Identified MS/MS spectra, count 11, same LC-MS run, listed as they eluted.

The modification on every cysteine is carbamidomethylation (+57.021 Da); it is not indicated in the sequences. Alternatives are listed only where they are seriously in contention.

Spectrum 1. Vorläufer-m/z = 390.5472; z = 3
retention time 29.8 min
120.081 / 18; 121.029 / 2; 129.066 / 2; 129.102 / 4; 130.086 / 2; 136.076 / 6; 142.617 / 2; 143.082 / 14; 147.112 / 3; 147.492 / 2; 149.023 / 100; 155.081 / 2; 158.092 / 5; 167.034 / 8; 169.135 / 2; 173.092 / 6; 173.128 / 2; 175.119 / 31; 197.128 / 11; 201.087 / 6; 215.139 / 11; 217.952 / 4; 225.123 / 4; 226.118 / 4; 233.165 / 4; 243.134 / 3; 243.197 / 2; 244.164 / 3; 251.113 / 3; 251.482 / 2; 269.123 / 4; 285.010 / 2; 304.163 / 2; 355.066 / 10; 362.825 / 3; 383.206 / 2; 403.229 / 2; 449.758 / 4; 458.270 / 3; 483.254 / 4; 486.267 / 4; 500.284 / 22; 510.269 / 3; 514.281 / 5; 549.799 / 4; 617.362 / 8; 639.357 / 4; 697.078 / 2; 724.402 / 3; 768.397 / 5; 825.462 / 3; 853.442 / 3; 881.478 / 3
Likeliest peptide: AAELERPVER
Posterior probability: 99%
Formula: C49H84N16O17; Precursor mass error: -0.2 ppm; Protein: Eukaryotic translation initiation factor 3 subunit A (tif32, Q4WJQ1)
Annotated peaks:
120.081 / 18 = n/a; 121.029 / 2 = n/a; 129.066 / 2 = n/a; 129.102 / 4 = n/a; 130.086 / 2 = n/a; 136.076 / 6 = n/a; 142.617 / 2 = n/a; 143.082 / 14 = b2; 147.112 / 3 = n/a; 147.492 / 2 = n/a; 149.023 / 100 = n/a; 155.081 / 2 = n/a; 158.092 / 5 = y1-NH3; 167.034 / 8 = n/a; 169.135 / 2 = n/a; 173.092 / 6 = n/a; 173.128 / 2 = n/a; 175.119 / 31 = y1; 197.128 / 11 = n/a; 201.087 / 6 = n/a; 215.139 / 11 = n/a; 217.952 / 4 = n/a; 225.123 / 4 = n/a; 226.118 / 4 = n/a; 233.165 / 4 = n/a; 243.134 / 3 = n/a; 243.197 / 2 = n/a; 244.164 / 3 = n/a; 251.113 / 3 = n/a; 251.482 / 2 = n/a; 269.123 / 4 = n/a; 285.010 / 2 = n/a; 304.163 / 2 = y2; 355.066 / 10 = n/a; 362.825 / 3 = n/a; 383.206 / 2 = int. ERP; 403.229 / 2 = y3; 449.758 / 4 = y7^2; 458.270 / 3 = n/a; 483.254 / 4 = y4-NH3; 486.267 / 4 = n/a; 500.284 / 22 = y4; 510.269 / 3 = n/a; 514.281 / 5 = y8^2; 549.799 / 4 = y9^2; 617.362 / 8 = n/a; 639.357 / 4 = y5-NH3; 697.078 / 2 = n/a; 724.402 / 3 = n/a; 768.397 / 5 = y6-NH3; 825.462 / 3 = n/a; 853.442 / 3 = n/a; 881.478 / 3 = y7-NH3

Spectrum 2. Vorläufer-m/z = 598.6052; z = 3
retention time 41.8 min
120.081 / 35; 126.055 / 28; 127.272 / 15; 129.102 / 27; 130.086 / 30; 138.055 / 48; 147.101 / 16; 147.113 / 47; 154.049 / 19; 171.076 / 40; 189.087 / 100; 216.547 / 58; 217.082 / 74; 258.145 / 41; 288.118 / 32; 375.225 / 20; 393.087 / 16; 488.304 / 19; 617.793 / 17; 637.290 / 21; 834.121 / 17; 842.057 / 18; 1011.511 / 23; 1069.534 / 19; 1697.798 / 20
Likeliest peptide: SEAM(+15.99)NSFGDDHVLVEK
Posterior probability: 90%
Formula: C75H116N20O29S; Precursor mass error: -0.0 ppm; Protein: 3-methylcrotonyl-CoA carboxylase subunit alpha (MccA) (KXV57_004123, A0A9P8NIW8)
Annotated peaks:
120.081 / 35 = imm(F); 126.055 / 28 = n/a; 127.272 / 15 = n/a; 129.102 / 27 = y1-H2O; 130.086 / 30 = y1-NH3; 138.055 / 48 = n/a; 147.101 / 16 = n/a; 147.113 / 47 = y1; 154.049 / 19 = n/a; 171.076 / 40 = n/a; 189.087 / 100 = a2; 216.547 / 58 = n/a; 217.082 / 74 = b2; 258.145 / 41 = y2-H2O; 288.118 / 32 = b3; 375.225 / 20 = y3; 393.087 / 16 = n/a; 488.304 / 19 = y4; 617.793 / 17 = n/a; 637.290 / 21 = n/a; 834.121 / 17 = n/a; 842.057 / 18 = n/a; 1011.511 / 23 = y9; 1069.534 / 19 = n/a; 1697.798 / 20 = n/a

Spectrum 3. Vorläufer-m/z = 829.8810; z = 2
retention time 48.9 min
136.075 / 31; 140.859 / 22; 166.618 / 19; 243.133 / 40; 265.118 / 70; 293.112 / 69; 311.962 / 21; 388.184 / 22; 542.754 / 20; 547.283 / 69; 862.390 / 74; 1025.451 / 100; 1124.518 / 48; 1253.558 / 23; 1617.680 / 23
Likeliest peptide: EYLEVYGEEPSTSR
Posterior probability: 90%
Formula: C72H107N17O28; Precursor mass error: +0.2 ppm; Protein: Uncharacterized protein (KXV57_008753, A0A229WH24)
Annotated peaks:
136.075 / 31 = imm(Y); 140.859 / 22 = n/a; 166.618 / 19 = n/a; 243.133 / 40 = int. LE; 265.118 / 70 = a2; 293.112 / 69 = b2; 311.962 / 21 = n/a; 388.184 / 22 = b3-H2O; 542.754 / 20 = n/a; 547.283 / 69 = y5; 862.390 / 74 = y8; 1025.451 / 100 = y9; 1124.518 / 48 = y10; 1253.558 / 23 = y11; 1617.680 / 23 = n/a

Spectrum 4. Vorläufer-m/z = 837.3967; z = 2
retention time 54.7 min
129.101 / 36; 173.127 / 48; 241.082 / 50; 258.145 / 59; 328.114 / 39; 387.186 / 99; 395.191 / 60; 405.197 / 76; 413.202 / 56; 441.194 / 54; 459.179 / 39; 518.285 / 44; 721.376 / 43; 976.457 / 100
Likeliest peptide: (-17.03)-QESLSGLSDQQIEEK
Posterior probability: 90%
Formula: C69H112N18O30; Precursor mass error: -0.2 ppm; Protein: Ribosomal protein/NADH dehydrogenase domain-containing protein (KXV57_004868, A0A229Y3L8)
Annotated peaks:
129.101 / 36 = y1-H2O; 173.127 / 48 = n/a; 241.082 / 50 = b2; 258.145 / 59 = y2-H2O; 328.114 / 39 = b3; 387.186 / 99 = y3-H2O; 395.191 / 60 = n/a; 405.197 / 76 = y3; 413.202 / 56 = a4; 441.194 / 54 = b4; 459.179 / 39 = n/a; 518.285 / 44 = y4; 721.376 / 43 = n/a; 976.457 / 100 = y8

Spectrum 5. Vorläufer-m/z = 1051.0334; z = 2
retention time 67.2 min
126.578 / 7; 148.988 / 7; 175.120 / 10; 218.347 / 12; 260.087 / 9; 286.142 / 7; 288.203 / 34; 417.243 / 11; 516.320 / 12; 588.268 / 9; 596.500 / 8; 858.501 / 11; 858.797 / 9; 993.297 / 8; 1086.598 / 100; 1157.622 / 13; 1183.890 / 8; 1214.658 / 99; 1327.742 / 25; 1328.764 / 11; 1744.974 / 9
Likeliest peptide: ADIGDSSQIGAPMSGVVVEIR
Posterior probability: 90%
Formula: C88H149N25O32S; Precursor mass error: +0.1 ppm; Protein: Pyruvate carboxylase (KXV57_001557, A0A8H4IDC9)
Annotated peaks:
126.578 / 7 = n/a; 148.988 / 7 = n/a; 175.120 / 10 = y1; 218.347 / 12 = n/a; 260.087 / 9 = int. GDS; 286.142 / 7 = int. DIG; 288.203 / 34 = y2; 417.243 / 11 = y3; 516.320 / 12 = y4; 588.268 / 9 = n/a; 596.500 / 8 = n/a; 858.501 / 11 = y8; 858.797 / 9 = n/a; 993.297 / 8 = n/a; 1086.598 / 100 = y10; 1157.622 / 13 = y11; 1183.890 / 8 = n/a; 1214.658 / 99 = y12; 1327.742 / 25 = y13; 1328.764 / 11 = n/a; 1744.974 / 9 = n/a

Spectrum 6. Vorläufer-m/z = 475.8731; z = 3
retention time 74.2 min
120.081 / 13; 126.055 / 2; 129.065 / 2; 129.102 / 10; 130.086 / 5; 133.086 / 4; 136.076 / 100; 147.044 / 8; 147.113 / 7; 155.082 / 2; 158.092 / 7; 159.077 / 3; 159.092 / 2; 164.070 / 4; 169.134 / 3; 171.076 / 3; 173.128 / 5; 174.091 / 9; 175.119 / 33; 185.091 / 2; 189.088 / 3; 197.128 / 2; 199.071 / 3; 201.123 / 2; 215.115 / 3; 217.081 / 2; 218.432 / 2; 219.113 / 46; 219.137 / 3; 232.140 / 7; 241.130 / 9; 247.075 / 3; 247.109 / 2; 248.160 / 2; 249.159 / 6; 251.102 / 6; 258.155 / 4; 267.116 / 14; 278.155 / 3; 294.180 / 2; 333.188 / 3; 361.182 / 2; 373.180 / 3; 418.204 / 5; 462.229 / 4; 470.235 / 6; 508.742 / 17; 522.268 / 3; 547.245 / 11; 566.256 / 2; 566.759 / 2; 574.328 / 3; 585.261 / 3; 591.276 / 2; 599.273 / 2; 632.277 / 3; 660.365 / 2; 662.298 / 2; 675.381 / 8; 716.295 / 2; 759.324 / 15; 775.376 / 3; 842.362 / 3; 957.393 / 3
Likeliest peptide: YMDTRPDEQDR
Posterior probability: 99%
Formula: C57H88N18O23S; Precursor mass error: -1.1 ppm; Protein: Elongation factor 2 (COT3, A0A8H4IDG8)
Annotated peaks:
120.081 / 13 = n/a; 126.055 / 2 = n/a; 129.065 / 2 = n/a; 129.102 / 10 = n/a; 130.086 / 5 = n/a; 133.086 / 4 = n/a; 136.076 / 100 = imm(Y); 147.044 / 8 = n/a; 147.113 / 7 = n/a; 155.082 / 2 = n/a; 158.092 / 7 = y1-NH3; 159.077 / 3 = n/a; 159.092 / 2 = n/a; 164.070 / 4 = n/a; 169.134 / 3 = n/a; 171.076 / 3 = n/a; 173.128 / 5 = n/a; 174.091 / 9 = n/a; 175.119 / 33 = y1; 185.091 / 2 = n/a; 189.088 / 3 = int. DT-CO; 197.128 / 2 = n/a; 199.071 / 3 = int. DT-H2O; 201.123 / 2 = n/a; 215.115 / 3 = n/a; 217.081 / 2 = int. DT; 218.432 / 2 = n/a; 219.113 / 46 = n/a; 219.137 / 3 = n/a; 232.140 / 7 = n/a; 241.130 / 9 = n/a; 247.075 / 3 = int. MD; 247.109 / 2 = n/a; 248.160 / 2 = n/a; 249.159 / 6 = n/a; 251.102 / 6 = n/a; 258.155 / 4 = int. TR; 267.116 / 14 = a2; 278.155 / 3 = n/a; 294.180 / 2 = n/a; 333.188 / 3 = n/a; 361.182 / 2 = n/a; 373.180 / 3 = int. DTR; 418.204 / 5 = y3; 462.229 / 4 = n/a; 470.235 / 6 = int. DTRP; 508.742 / 17 = y8^2; 522.268 / 3 = n/a; 547.245 / 11 = y4; 566.256 / 2 = y9^2; 566.759 / 2 = y9^2+i; 574.328 / 3 = n/a; 585.261 / 3 = n/a; 591.276 / 2 = n/a; 599.273 / 2 = n/a; 632.277 / 3 = n/a; 660.365 / 2 = n/a; 662.298 / 2 = n/a; 675.381 / 8 = n/a; 716.295 / 2 = n/a; 759.324 / 15 = y6; 775.376 / 3 = n/a; 842.362 / 3 = n/a; 957.393 / 3 = n/a

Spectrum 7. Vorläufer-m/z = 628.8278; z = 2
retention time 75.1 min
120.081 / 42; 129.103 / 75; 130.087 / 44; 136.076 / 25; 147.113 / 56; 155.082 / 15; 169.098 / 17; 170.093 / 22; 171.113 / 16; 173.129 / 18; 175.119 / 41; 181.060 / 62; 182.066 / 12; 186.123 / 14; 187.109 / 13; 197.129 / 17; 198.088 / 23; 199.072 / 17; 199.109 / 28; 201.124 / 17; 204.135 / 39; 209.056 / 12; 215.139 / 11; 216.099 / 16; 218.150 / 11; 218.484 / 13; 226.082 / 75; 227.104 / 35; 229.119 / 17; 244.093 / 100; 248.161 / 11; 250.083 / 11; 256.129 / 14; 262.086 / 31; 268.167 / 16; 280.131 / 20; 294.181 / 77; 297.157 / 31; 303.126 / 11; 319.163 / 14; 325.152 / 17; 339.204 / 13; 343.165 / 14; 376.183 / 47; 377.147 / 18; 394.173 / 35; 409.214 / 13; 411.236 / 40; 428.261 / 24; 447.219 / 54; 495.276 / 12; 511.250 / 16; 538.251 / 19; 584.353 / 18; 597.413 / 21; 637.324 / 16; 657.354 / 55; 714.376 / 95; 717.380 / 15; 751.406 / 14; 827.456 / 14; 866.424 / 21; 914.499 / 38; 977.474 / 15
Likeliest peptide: ENVSLGPLAGDGK
Posterior probability: 99%
Formula: C53H89N15O20; Precursor mass error: +0.2 ppm; Protein: Ribosomal protein S14, S11 (RPS14, A0A229W8Y1)
Annotated peaks:
120.081 / 42 = n/a; 129.103 / 75 = y1-H2O; 130.087 / 44 = y1-NH3; 136.076 / 25 = n/a; 147.113 / 56 = y1; 155.082 / 15 = n/a; 169.098 / 17 = n/a; 170.093 / 22 = n/a; 171.113 / 16 = n/a; 173.129 / 18 = n/a; 175.119 / 41 = n/a; 181.060 / 62 = n/a; 182.066 / 12 = n/a; 186.123 / 14 = y2-H2O; 187.109 / 13 = y2-NH3; 197.129 / 17 = n/a; 198.088 / 23 = n/a; 199.072 / 17 = n/a; 199.109 / 28 = n/a; 201.124 / 17 = n/a; 204.135 / 39 = y2; 209.056 / 12 = n/a; 215.139 / 11 = n/a; 216.099 / 16 = a2; 218.150 / 11 = n/a; 218.484 / 13 = n/a; 226.082 / 75 = b2-H2O; 227.104 / 35 = n/a; 229.119 / 17 = n/a; 244.093 / 100 = b2; 248.161 / 11 = n/a; 250.083 / 11 = n/a; 256.129 / 14 = n/a; 262.086 / 31 = n/a; 268.167 / 16 = int. LGP; 280.131 / 20 = n/a; 294.181 / 77 = n/a; 297.157 / 31 = n/a; 303.126 / 11 = n/a; 319.163 / 14 = y3; 325.152 / 17 = b3-H2O; 339.204 / 13 = int. GPLA; 343.165 / 14 = b3; 376.183 / 47 = y4; 377.147 / 18 = n/a; 394.173 / 35 = n/a; 409.214 / 13 = n/a; 411.236 / 40 = n/a; 428.261 / 24 = n/a; 447.219 / 54 = y5; 495.276 / 12 = n/a; 511.250 / 16 = int. PLAGDG; 538.251 / 19 = n/a; 584.353 / 18 = n/a; 597.413 / 21 = n/a; 637.324 / 16 = n/a; 657.354 / 55 = y7; 714.376 / 95 = y8; 717.380 / 15 = n/a; 751.406 / 14 = n/a; 827.456 / 14 = y9; 866.424 / 21 = n/a; 914.499 / 38 = y10; 977.474 / 15 = n/a

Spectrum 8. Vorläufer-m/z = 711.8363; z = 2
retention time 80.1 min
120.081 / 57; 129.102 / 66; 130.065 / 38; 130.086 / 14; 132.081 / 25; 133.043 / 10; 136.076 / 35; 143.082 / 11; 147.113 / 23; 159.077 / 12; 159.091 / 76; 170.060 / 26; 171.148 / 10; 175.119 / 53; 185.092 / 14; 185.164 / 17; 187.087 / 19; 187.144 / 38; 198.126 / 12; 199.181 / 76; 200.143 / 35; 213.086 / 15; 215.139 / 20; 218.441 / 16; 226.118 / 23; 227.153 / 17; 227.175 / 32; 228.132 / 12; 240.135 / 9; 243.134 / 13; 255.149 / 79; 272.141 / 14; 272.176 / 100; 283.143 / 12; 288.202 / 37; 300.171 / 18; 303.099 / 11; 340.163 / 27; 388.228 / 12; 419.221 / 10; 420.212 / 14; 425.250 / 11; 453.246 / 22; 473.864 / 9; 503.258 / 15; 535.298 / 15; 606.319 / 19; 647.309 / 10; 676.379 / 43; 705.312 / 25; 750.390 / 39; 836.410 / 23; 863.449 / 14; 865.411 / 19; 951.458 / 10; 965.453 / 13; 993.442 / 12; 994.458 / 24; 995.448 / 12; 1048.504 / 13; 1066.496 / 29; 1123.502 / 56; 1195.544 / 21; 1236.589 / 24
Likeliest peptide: WLEEDSQFVNR
Posterior probability: 99%
Formula: C63H91N17O21; Precursor mass error: +0.4 ppm; Protein: NmrA-like domain-containing protein (KXV57_004540, A0A229XS45)
Annotated peaks:
120.081 / 57 = imm(F); 129.102 / 66 = n/a; 130.065 / 38 = n/a; 130.086 / 14 = n/a; 132.081 / 25 = n/a; 133.043 / 10 = n/a; 136.076 / 35 = n/a; 143.082 / 11 = n/a; 147.113 / 23 = n/a; 159.077 / 12 = n/a; 159.091 / 76 = imm(W); 170.060 / 26 = n/a; 171.148 / 10 = n/a; 175.119 / 53 = y1; 185.092 / 14 = n/a; 185.164 / 17 = n/a; 187.087 / 19 = n/a; 187.144 / 38 = n/a; 198.126 / 12 = n/a; 199.181 / 76 = n/a; 200.143 / 35 = n/a; 213.086 / 15 = n/a; 215.139 / 20 = n/a; 218.441 / 16 = n/a; 226.118 / 23 = n/a; 227.153 / 17 = n/a; 227.175 / 32 = n/a; 228.132 / 12 = n/a; 240.135 / 9 = n/a; 243.134 / 13 = n/a; 255.149 / 79 = n/a; 272.141 / 14 = n/a; 272.176 / 100 = a2; 283.143 / 12 = n/a; 288.202 / 37 = n/a; 300.171 / 18 = b2; 303.099 / 11 = n/a; 340.163 / 27 = n/a; 388.228 / 12 = y3; 419.221 / 10 = n/a; 420.212 / 14 = n/a; 425.250 / 11 = n/a; 453.246 / 22 = n/a; 473.864 / 9 = n/a; 503.258 / 15 = n/a; 535.298 / 15 = y4; 606.319 / 19 = n/a; 647.309 / 10 = n/a; 676.379 / 43 = n/a; 705.312 / 25 = n/a; 750.390 / 39 = y6; 836.410 / 23 = n/a; 863.449 / 14 = n/a; 865.411 / 19 = y7; 951.458 / 10 = n/a; 965.453 / 13 = n/a; 993.442 / 12 = n/a; 994.458 / 24 = y8; 995.448 / 12 = n/a; 1048.504 / 13 = n/a; 1066.496 / 29 = n/a; 1123.502 / 56 = y9; 1195.544 / 21 = n/a; 1236.589 / 24 = y10

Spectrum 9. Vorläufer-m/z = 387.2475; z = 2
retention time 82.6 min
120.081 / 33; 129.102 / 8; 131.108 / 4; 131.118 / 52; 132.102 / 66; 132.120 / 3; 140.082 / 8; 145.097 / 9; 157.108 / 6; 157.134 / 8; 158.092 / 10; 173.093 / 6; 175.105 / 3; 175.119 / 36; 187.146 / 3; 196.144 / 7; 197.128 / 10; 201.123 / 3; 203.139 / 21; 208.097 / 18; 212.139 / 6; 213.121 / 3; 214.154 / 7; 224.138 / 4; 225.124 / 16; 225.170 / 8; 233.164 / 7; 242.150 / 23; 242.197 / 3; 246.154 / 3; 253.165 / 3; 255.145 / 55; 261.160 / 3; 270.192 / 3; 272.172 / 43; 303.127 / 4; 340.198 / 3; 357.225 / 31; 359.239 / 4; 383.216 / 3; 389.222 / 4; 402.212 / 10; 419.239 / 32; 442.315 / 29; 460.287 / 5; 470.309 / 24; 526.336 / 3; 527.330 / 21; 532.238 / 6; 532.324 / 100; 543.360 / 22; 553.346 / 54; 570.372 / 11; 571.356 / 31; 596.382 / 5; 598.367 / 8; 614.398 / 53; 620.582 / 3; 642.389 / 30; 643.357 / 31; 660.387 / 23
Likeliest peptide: RISITAL
Posterior probability: 95%
Formula: C34H64N10O10; Precursor mass error: -0.3 ppm; Protein: Nephrocystin 3-like N-terminal domain-containing protein (KXV57_000471, A0A9P8N8D5)
Annotated peaks:
120.081 / 33 = n/a; 129.102 / 8 = n/a; 131.108 / 4 = n/a; 131.118 / 52 = n/a; 132.102 / 66 = y1; 132.120 / 3 = n/a; 140.082 / 8 = n/a; 145.097 / 9 = n/a; 157.108 / 6 = n/a; 157.134 / 8 = n/a; 158.092 / 10 = n/a; 173.093 / 6 = n/a; 175.105 / 3 = n/a; 175.119 / 36 = n/a; 187.146 / 3 = n/a; 196.144 / 7 = n/a; 197.128 / 10 = n/a; 201.123 / 3 = n/a; 203.139 / 21 = y2; 208.097 / 18 = n/a; 212.139 / 6 = n/a; 213.121 / 3 = n/a; 214.154 / 7 = n/a; 224.138 / 4 = n/a; 225.124 / 16 = n/a; 225.170 / 8 = n/a; 233.164 / 7 = n/a; 242.150 / 23 = n/a; 242.197 / 3 = a2; 246.154 / 3 = n/a; 253.165 / 3 = b2-NH3; 255.145 / 55 = n/a; 261.160 / 3 = n/a; 270.192 / 3 = b2; 272.172 / 43 = n/a; 303.127 / 4 = n/a; 340.198 / 3 = b3-NH3; 357.225 / 31 = b3; 359.239 / 4 = n/a; 383.216 / 3 = n/a; 389.222 / 4 = n/a; 402.212 / 10 = n/a; 419.239 / 32 = n/a; 442.315 / 29 = a4; 460.287 / 5 = n/a; 470.309 / 24 = b4; 526.336 / 3 = n/a; 527.330 / 21 = n/a; 532.238 / 6 = n/a; 532.324 / 100 = n/a; 543.360 / 22 = a5; 553.346 / 54 = b5-H2O; 570.372 / 11 = n/a; 571.356 / 31 = b5; 596.382 / 5 = n/a; 598.367 / 8 = n/a; 614.398 / 53 = a6; 620.582 / 3 = n/a; 642.389 / 30 = b6; 643.357 / 31 = n/a; 660.387 / 23 = n/a

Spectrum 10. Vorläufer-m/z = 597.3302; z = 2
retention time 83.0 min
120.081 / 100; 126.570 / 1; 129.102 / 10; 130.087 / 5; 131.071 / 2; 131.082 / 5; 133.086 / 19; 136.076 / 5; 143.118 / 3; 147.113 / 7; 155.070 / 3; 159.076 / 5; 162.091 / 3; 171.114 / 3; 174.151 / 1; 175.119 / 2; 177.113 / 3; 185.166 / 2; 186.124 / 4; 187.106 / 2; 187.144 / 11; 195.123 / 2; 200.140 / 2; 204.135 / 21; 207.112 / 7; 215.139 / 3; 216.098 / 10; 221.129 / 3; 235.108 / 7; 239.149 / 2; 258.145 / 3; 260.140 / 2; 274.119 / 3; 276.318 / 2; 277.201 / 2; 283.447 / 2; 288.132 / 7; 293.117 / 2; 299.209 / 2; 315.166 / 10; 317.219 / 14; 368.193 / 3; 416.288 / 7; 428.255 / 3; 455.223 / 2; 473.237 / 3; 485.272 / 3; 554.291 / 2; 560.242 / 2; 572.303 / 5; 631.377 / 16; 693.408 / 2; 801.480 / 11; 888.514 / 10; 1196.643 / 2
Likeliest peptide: GTFSGISQVIGK
Posterior probability: 99%
Formula: C53H88N14O17; Precursor mass error: +0.6 ppm; Protein: Mitochondrial phosphate carrier protein (KXV57_002609, A0A9P8NLC4)
Annotated peaks:
120.081 / 100 = imm(F); 126.570 / 1 = n/a; 129.102 / 10 = y1-H2O; 130.087 / 5 = y1-NH3; 131.071 / 2 = n/a; 131.082 / 5 = a2; 133.086 / 19 = n/a; 136.076 / 5 = n/a; 143.118 / 3 = int. GI-CO; 147.113 / 7 = y1; 155.070 / 3 = n/a; 159.076 / 5 = b2; 162.091 / 3 = n/a; 171.114 / 3 = int. GI; 174.151 / 1 = n/a; 175.119 / 2 = n/a; 177.113 / 3 = n/a; 185.166 / 2 = n/a; 186.124 / 4 = y2-H2O; 187.106 / 2 = y2-NH3; 187.144 / 11 = n/a; 195.123 / 2 = n/a; 200.140 / 2 = n/a; 204.135 / 21 = y2; 207.112 / 7 = int. FS-CO; 215.139 / 3 = n/a; 216.098 / 10 = int. SQ; 221.129 / 3 = n/a; 235.108 / 7 = int. FS; 239.149 / 2 = n/a; 258.145 / 3 = int. SGI; 260.140 / 2 = n/a; 274.119 / 3 = n/a; 276.318 / 2 = n/a; 277.201 / 2 = n/a; 283.447 / 2 = n/a; 288.132 / 7 = b3-H2O; 293.117 / 2 = n/a; 299.209 / 2 = y3-H2O; 315.166 / 10 = int. SQV; 317.219 / 14 = y3; 368.193 / 3 = n/a; 416.288 / 7 = y4; 428.255 / 3 = n/a; 455.223 / 2 = n/a; 473.237 / 3 = n/a; 485.272 / 3 = n/a; 554.291 / 2 = n/a; 560.242 / 2 = n/a; 572.303 / 5 = n/a; 631.377 / 16 = y6; 693.408 / 2 = n/a; 801.480 / 11 = y8; 888.514 / 10 = y9; 1196.643 / 2 = n/a

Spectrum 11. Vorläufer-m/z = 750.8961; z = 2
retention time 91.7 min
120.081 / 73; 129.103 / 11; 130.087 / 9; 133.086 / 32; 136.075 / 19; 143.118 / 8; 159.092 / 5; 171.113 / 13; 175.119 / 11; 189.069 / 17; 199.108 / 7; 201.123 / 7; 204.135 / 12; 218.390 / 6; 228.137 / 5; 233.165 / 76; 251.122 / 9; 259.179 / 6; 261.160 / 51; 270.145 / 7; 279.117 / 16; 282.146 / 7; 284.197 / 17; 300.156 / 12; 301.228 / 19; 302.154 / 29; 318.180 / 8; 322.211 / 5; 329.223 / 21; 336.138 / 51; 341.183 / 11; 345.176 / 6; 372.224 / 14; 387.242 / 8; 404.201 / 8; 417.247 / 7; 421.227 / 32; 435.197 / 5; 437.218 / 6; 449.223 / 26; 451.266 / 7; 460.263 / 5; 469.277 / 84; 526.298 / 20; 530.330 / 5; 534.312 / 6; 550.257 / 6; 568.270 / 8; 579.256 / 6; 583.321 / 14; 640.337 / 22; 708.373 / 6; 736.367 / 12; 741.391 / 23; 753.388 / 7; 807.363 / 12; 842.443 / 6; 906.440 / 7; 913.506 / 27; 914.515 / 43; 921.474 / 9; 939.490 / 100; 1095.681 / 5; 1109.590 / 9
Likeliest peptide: IFMGLPTTGGGPPAGK
Posterior probability: 99%
Formula: C68H109N17O19S; Precursor mass error: -2.0 ppm; Protein: Mitochondrial phosphate carrier protein (KXV57_002609, A0A9P8NLC4)
Annotated peaks:
120.081 / 73 = imm(F); 129.103 / 11 = y1-H2O; 130.087 / 9 = y1-NH3; 133.086 / 32 = n/a; 136.075 / 19 = n/a; 143.118 / 8 = int. GL-CO; 159.092 / 5 = n/a; 171.113 / 13 = int. GL; 175.119 / 11 = n/a; 189.069 / 17 = int. MG; 199.108 / 7 = int. PT; 201.123 / 7 = n/a; 204.135 / 12 = y2; 218.390 / 6 = n/a; 228.137 / 5 = n/a; 233.165 / 76 = a2; 251.122 / 9 = int. FM-CO; 259.179 / 6 = n/a; 261.160 / 51 = b2; 270.145 / 7 = n/a; 279.117 / 16 = int. FM; 282.146 / 7 = int. PTT-H2O; 284.197 / 17 = n/a; 300.156 / 12 = int. PTT; 301.228 / 19 = n/a; 302.154 / 29 = int. MGL; 318.180 / 8 = n/a; 322.211 / 5 = n/a; 329.223 / 21 = n/a; 336.138 / 51 = int. FMG; 341.183 / 11 = n/a; 345.176 / 6 = n/a; 372.224 / 14 = y4; 387.242 / 8 = n/a; 404.201 / 8 = n/a; 417.247 / 7 = n/a; 421.227 / 32 = a4; 435.197 / 5 = n/a; 437.218 / 6 = n/a; 449.223 / 26 = b4; 451.266 / 7 = n/a; 460.263 / 5 = n/a; 469.277 / 84 = y5; 526.298 / 20 = y6; 530.330 / 5 = n/a; 534.312 / 6 = n/a; 550.257 / 6 = n/a; 568.270 / 8 = n/a; 579.256 / 6 = n/a; 583.321 / 14 = y7; 640.337 / 22 = y8; 708.373 / 6 = n/a; 736.367 / 12 = n/a; 741.391 / 23 = y9; 753.388 / 7 = n/a; 807.363 / 12 = n/a; 842.443 / 6 = y10; 906.440 / 7 = n/a; 913.506 / 27 = n/a; 914.515 / 43 = n/a; 921.474 / 9 = y11-H2O; 939.490 / 100 = y11; 1095.681 / 5 = n/a; 1109.590 / 9 = y13

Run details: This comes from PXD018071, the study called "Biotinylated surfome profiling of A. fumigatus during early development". In terms of species, the sample is from Aspergillus fumigatus CEA10. Surface proteins of Aspergillus fumigatus were labelled with Sulfo-NHS-LC-Biotin at several developmental stages (dormant conidia, swollen conidia, germlings, hyphae). Biotinylated samples were compared with non-biotinylated controls, and PBS and SDS extracts were analysed separately. The sample: strain: CEA10; extract: SDS buffer extract. Enzyme: trypsin. Data were collected on Q Exactive HF.